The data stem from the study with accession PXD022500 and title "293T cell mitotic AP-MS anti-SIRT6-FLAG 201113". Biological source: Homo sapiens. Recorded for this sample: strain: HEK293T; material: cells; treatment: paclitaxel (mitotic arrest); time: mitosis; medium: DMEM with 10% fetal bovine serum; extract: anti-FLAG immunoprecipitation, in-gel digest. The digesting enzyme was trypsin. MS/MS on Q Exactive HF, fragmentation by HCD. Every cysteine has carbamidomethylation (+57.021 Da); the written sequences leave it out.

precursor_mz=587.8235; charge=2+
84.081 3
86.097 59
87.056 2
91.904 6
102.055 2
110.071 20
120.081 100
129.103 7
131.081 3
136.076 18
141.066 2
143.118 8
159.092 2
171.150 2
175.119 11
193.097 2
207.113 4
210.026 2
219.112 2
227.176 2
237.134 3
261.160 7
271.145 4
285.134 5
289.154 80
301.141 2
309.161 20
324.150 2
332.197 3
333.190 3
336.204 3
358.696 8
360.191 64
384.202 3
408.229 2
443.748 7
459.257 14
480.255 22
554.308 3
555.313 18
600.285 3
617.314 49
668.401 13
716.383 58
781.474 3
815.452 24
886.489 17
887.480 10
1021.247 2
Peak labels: [(175.12, "y1"), (333.19, "y3"), (480.26, "y4"), (617.31, "y5"), (309.16, "y5++"), (716.38, "y6"), (358.70, "y6++"), (815.45, "y7"), (408.23, "y7++"), (886.49, "y8"), (443.75, "y8++"), (289.15, "b2"), (360.19, "b3"), (459.26, "b4"), (600.29, "y5-NH3"), (271.15, "b2-H2O"), (261.16, "a2"), (332.20, "a3"), (219.11, "int FA"), (237.13, "int VH"), (285.13, "int HF"), (336.20, "int VVH"), (384.20, "int VHF"), (86.10, "imm. L/I"), (110.07, "imm. H"), (120.08, "imm. F")]
Putative peptide: (fo)-LFAVVHFASR
P(correct): 0.85
PTMs: formylation on the N-terminus; Monoisotopic mass: 1173.6295 Da; Matched intensity: 83%; Bonds covered: 7 of 9; Precursor neutral mass: 1173.632 Da; Order not shown by the fragments: L1-F2, A8-S9